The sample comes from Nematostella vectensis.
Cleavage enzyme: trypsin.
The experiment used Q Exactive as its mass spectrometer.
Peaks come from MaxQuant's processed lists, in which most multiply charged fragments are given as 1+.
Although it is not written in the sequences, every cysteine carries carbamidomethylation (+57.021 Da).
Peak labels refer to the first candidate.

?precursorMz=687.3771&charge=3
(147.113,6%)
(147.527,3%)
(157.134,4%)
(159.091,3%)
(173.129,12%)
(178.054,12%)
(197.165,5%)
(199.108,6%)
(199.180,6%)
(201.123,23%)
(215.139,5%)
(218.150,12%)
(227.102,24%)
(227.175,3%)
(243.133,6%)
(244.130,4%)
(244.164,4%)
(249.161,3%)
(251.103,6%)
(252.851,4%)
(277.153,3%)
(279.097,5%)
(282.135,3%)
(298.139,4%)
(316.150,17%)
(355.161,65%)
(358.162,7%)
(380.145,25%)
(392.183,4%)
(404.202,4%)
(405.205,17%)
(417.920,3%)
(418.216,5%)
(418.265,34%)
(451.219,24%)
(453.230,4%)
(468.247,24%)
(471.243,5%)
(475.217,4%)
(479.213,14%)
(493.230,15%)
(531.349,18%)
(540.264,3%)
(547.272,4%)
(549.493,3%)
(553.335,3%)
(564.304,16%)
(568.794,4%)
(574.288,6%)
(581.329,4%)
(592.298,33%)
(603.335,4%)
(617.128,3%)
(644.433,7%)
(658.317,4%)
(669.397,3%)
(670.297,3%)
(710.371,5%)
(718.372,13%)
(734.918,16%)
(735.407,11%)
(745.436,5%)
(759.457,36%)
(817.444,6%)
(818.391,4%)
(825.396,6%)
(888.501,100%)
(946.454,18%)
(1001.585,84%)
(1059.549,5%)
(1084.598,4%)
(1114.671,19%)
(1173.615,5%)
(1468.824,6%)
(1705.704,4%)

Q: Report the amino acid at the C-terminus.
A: K, that is, lysine.

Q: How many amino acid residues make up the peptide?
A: Number of residues: 18.

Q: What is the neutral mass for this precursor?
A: 2059.109 Da. Working: subtract the proton mass 1.00728 from the m/z, then multiply by 3.

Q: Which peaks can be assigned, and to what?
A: 147.11 is y1 | 218.15 is y2 | 418.27 is y4 | 531.35 is y5 | 644.43 is y6 | 759.46 is y7 | 888.50 is y8 | 1001.59 is y9 | 1114.67 is y10 | 1468.82 is y13 | 734.92 is y13++ | 201.12 is b2 | 316.15 is b3 | 479.21 is b4 | 592.30 is b5 | 818.39 is b7 | 946.45 is b8 | 298.14 is b3-H2O | 574.29 is b5-H2O | 173.13 is a2 | 451.22 is a4 | 564.30 is a5 | 199.11 is internal-PE-CO | 199.18 is internal-II-CO | 215.14 is internal-IE-CO | 227.10 is internal-PE | 227.18 is internal-II | 243.13 is internal-IE | 249.16 is internal-YI-CO | 251.10 is internal-DY-CO | 277.15 is internal-YI | 279.10 is internal-DY | 355.16 is internal-PEQ | 358.16 is internal-IED | 380.15 is internal-TDY | 392.18 is internal-DYI | 468.25 is internal-IPEQ | 471.24 is internal-IIED | 493.23 is internal-TDYI | 581.33 is internal-PEQII | 710.37 is internal-PEQIIE

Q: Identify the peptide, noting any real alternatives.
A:
1. VTDYIPEQIIEDLLSLAK: confident

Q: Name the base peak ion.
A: Peak m/z 888.501 -> y8: the last 8 residues (EDLLSLAK), charge 1+.

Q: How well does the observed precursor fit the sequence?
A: A theoretical m/z of 687.3769 puts the error at +0.3 ppm.